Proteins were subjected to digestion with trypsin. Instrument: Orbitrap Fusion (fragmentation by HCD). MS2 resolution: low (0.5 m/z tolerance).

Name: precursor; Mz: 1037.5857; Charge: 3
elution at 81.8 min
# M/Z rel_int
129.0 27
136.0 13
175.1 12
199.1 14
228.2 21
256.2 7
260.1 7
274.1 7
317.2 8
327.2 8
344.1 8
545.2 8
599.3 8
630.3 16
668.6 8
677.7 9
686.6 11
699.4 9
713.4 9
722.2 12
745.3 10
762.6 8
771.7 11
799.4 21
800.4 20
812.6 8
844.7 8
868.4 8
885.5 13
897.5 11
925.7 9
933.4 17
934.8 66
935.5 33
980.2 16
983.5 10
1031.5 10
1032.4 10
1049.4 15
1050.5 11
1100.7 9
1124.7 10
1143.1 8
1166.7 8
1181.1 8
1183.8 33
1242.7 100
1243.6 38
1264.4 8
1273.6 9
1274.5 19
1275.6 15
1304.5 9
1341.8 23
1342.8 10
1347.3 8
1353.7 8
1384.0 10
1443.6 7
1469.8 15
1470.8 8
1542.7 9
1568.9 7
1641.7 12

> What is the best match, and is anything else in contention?
GDTAGTGGKPATLSTGAVVKVPLFVQIGEVIK
Reliability: 0.99

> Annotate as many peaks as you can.
- y1-H2O, 129.0
- b3-H2O, 256.2
- y2, 260.1
- b3, 274.1
- b4-H2O, 327.2
- y5, 545.2
- b16 2+, 686.6
- b17-H2O 2+, 713.4
- b17 2+, 722.2
- b9, 745.3
- b18 2+, 771.7
- y8-NH3, 868.4
- y8, 885.5
- b21 2+, 934.8
- y30 3+, 980.2
- b22 2+ or y19-H2O 2+, 983.5
- y20 2+, 1049.4
- y23 2+, 1183.8
- y11, 1242.7
- y11 M+1, 1243.6
- y26 2+, 1304.5
- y12, 1341.8
- y12 M+1, 1342.8
- y28 2+, 1384.0
- b17, 1443.6
- y13, 1469.8
- y13 M+1, 1470.8
- b18, 1542.7
- y14, 1568.9
- b19, 1641.7